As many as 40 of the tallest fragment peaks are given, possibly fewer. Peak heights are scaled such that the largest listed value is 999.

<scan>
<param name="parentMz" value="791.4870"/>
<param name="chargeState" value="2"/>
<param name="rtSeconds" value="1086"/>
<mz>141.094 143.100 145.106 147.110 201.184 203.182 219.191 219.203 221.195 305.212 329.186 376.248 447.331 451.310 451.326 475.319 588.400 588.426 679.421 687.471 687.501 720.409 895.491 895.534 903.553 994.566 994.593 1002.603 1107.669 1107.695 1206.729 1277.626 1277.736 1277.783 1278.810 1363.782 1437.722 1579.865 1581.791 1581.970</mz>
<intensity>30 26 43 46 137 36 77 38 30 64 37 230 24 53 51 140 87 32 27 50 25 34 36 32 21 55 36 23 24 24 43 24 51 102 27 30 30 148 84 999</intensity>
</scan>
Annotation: 451.326: y1, 679.421: y3, 895.491: y5, 994.566: y6, 1107.669: y7, 1206.729: y8, 376.248: b1, 475.319: b2, 588.400: b3, 687.471: b4, 903.553: b6, 1002.603: b7, 447.331: a2, 1581.970: parent, 305.212: cleaved tag
Leading candidate: [iTRAQ8plex]-AVIVSEVEK[iTRAQ8plex]
Probability correct: 99%
Modified residues: an iTRAQ 8-plex tag on the N-terminus and an iTRAQ 8-plex tag on K9; Precursor mass error: -0.3 ppm; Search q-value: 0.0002; Measured neutral mass: 1580.959 Da; Stretches of unproven order: S5-E6

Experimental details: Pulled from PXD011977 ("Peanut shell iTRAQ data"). Sample organism: Arachis hypogaea. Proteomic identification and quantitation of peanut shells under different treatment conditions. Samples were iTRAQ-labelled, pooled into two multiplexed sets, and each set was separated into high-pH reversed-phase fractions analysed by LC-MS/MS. Protease used: trypsin. Acquisition instrument: TripleTOF 5600.